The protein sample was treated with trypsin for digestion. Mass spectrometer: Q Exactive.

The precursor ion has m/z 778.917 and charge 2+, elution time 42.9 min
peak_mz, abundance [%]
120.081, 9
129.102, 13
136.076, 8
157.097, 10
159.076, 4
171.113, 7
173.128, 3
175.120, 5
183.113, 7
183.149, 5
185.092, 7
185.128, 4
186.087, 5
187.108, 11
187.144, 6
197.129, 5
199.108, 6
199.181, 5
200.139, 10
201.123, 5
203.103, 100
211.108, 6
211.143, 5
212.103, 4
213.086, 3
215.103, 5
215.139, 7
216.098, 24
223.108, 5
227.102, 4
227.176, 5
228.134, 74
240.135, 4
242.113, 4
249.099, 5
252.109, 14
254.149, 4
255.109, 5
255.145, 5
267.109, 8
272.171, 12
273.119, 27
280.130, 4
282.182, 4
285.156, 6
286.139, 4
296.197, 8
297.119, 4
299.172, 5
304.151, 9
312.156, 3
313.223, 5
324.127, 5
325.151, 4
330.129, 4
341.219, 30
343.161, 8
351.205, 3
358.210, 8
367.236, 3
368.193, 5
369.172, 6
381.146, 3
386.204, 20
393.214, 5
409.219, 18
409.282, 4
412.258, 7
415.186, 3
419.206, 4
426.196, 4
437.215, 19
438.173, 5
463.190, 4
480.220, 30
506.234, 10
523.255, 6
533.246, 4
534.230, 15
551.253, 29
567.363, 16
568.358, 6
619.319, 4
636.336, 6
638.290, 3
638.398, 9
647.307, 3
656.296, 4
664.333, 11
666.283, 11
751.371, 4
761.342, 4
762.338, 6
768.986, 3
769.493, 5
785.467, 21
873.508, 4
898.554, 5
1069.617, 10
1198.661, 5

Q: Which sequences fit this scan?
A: GVAMEGNIFAPVVPR [0.99]

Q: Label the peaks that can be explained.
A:
- 175.120: y1
- 272.171: y2
- 567.363: y5
- 638.398: y6
- 785.467: y7
- 898.554: y8
- 1069.617: y10
- 1198.661: y11
- 157.097: b2
- 228.134: b3
- 255.145: y2-17
- 129.102: a2
- 200.139: a3
- 285.156: int. GNI
- 296.197: int. PVV
- 367.236: int. APVV
- 120.081: imm. F

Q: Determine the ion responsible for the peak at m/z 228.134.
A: m/z 228.134 is assigned as b3, that is, the first 3 residues (GVA), charge 1+.

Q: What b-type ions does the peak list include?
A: b2 and b3.